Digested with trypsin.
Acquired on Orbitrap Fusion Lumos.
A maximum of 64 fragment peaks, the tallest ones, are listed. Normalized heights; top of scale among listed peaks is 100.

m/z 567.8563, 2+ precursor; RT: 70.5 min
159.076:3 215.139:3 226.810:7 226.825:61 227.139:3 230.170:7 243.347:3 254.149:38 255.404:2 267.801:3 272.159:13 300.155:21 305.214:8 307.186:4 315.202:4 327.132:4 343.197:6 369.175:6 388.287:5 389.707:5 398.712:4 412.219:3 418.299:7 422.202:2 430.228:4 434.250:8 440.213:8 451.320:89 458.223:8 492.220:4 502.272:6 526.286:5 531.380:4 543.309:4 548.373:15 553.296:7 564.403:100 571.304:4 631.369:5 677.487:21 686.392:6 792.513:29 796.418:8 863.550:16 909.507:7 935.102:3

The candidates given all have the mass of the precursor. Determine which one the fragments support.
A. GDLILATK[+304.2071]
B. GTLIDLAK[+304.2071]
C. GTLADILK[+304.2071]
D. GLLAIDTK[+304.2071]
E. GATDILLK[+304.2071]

C (GTLADILK[+304.2071]). Count the b and y ions that match: 1 for A, 4 for B, 10 for C, 1 for D and 5 for E.

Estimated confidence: secure, 99%
Assignments:
159.076 → b2
215.139 → int. TL
254.149 → b3-H2O
272.159 → b3
300.155 → int. LAD
305.214 → whole tag
315.202 → a4
343.197 → b4
430.228 → a5
440.213 → b5-H2O
451.320 → y1
458.223 → b5
543.309 → a6
553.296 → b6-H2O
564.403 → y2
571.304 → b6
677.487 → y3
792.513 → y4
863.550 → y5